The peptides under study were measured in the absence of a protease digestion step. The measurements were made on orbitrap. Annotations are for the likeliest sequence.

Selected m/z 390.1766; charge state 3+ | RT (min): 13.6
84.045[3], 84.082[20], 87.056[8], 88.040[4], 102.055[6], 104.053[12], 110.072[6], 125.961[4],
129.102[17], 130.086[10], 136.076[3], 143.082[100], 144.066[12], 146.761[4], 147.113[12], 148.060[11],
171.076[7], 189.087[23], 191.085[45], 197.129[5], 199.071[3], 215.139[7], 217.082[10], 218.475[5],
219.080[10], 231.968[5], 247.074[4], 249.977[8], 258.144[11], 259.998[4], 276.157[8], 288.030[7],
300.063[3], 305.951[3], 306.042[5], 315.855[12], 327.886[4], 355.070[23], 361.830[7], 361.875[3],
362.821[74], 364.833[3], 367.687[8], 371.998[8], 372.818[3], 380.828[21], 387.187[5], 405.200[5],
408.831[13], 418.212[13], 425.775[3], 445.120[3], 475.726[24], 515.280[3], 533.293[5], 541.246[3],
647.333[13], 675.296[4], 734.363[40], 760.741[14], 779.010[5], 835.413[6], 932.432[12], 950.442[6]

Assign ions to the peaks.
  147.113 y(1)
  276.157 y(2)
  405.200 y(3)
  533.293 y(4)
  647.333 y(5)
  734.363 y(6)
  367.687 y(6)^2+
  835.413 y(7)
  418.212 y(7)^2+
  950.442 y(8)
  475.726 y(8)^2+
  541.246 y(9)^2+
  219.080 b(2)
  129.102 y(1)-H2O
  130.086 y(1)-NH3
  258.144 y(2)-H2O
  387.187 y(3)-H2O
  515.280 y(4)-H2O
  932.432 y(8)-H2O
  191.085 a(2)
  84.045 Imm-E-H2O
  84.082 Imm-K-NH3
  87.056 Imm-N
  88.040 Imm-D
  102.055 Imm-E
  104.053 Imm-M

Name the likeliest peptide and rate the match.
SMDTSNKEEK, 99%

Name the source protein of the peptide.
Retinoblastoma-associated protein (RB1, P06400), residues 919 to 928.